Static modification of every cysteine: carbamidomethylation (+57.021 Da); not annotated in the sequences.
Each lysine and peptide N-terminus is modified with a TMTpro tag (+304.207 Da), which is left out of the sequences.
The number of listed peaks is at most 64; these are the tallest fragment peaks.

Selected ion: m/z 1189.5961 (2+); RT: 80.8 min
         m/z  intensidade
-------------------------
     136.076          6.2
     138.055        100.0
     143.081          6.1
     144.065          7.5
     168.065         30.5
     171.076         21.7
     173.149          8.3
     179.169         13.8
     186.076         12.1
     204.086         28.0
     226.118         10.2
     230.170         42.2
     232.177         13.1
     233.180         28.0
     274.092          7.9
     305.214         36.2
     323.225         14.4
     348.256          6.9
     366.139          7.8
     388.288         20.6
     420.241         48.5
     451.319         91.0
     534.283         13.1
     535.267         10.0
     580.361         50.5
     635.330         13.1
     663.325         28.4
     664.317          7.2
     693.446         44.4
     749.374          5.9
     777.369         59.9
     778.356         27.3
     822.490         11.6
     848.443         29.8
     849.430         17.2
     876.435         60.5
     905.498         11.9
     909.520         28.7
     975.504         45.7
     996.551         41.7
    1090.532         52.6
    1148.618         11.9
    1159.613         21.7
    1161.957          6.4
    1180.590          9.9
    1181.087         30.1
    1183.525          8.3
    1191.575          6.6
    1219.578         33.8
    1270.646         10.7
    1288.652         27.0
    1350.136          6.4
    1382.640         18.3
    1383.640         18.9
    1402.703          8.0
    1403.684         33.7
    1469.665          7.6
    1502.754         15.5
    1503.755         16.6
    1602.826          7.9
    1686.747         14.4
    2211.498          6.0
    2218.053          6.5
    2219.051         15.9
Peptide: DNENVVN[Deamidated]EYSSELEK
Match probability: 0.99
Elemental formula: C89[13C]14H162N20[15N]4O39; Matched intensity: 64%; Bonds covered: 14 of 14; Source protein: Fibrinogen beta chain (FGB, P02675); Position in protein: 164-178; Organism: Homo sapiens; Neutral mass: 2377.178 Da; Stretches of unproven order: none
Fragment assignments: 451.319 = y1, 876.435 = b5, 777.369 = b4, 1090.532 = b7, 580.361 = y2, 420.241 = b1, 975.504 = b6, 693.446 = y3, 996.551 = y6, 305.214 = cleaved tag, 1219.578 = b8, 1403.684 = y9, 1181.087 = precursor-NH3²⁺, 848.443 = a5, 909.520 = y5, 663.325 = b3, 1288.652 = y8, 1159.613 = y7, 1383.640 = b9 M+1, 1382.640 = b9, 849.430 = y12-H2O²⁺, 1503.755 = y10 M+1, 1502.754 = y10, 635.330 = a3, 534.283 = b2, 822.490 = y4, 1270.646 = y8-H2O, 1180.590 = precursor-H2O²⁺, 1469.665 = b10, 1191.575 = a8, 136.076 = immonium Y, 749.374 = a4

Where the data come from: Sample species: Homo sapiens. Protein cleavage by trypsin. Mass spectrometer: Orbitrap Exploris 480. Fragmentation method: HCD.